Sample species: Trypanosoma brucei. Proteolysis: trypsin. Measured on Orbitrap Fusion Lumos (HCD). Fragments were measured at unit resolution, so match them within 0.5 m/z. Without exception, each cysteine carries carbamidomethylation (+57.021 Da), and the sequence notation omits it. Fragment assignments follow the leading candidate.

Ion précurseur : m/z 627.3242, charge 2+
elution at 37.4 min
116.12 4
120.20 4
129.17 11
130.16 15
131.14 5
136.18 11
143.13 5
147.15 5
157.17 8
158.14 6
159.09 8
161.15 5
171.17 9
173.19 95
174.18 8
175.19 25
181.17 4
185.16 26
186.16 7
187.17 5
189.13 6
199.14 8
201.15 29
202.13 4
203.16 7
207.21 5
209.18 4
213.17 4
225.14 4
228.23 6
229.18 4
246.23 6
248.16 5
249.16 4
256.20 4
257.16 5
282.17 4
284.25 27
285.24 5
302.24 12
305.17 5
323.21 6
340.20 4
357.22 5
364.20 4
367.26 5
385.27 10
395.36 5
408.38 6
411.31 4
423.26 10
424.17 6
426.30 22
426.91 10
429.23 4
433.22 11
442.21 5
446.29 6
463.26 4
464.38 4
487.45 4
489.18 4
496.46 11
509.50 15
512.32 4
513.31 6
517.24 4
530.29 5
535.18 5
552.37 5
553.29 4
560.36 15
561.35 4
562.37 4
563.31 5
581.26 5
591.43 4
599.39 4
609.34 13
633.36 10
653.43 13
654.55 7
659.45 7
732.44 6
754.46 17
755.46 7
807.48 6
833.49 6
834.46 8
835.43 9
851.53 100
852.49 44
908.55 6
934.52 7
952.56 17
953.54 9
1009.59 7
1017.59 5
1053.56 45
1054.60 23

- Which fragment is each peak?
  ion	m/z
immonium F	120.20
y1-H2O	157.17
a2	173.19
y1	175.19
b2	201.15
b3-H2O	284.25
b3	302.24
b4-H2O	385.27
y3	423.26
y7 2+	426.30
y4	552.37
y5	653.43
y5 13C	654.55
y6	754.46
y6 13C	755.46
y7-H2O	833.49
y7-NH3	834.46
y7	851.53
y7 13C	852.49
y8-H2O	934.52
y8	952.56
y8 13C	953.54
y9	1053.56
y9 13C	1054.60

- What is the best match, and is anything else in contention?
  SITTPTTETFR, probability 0.99

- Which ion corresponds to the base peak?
  What appears at m/z 851.53 is y7, namely the last 7 residues (PTTETFR), charge 1+.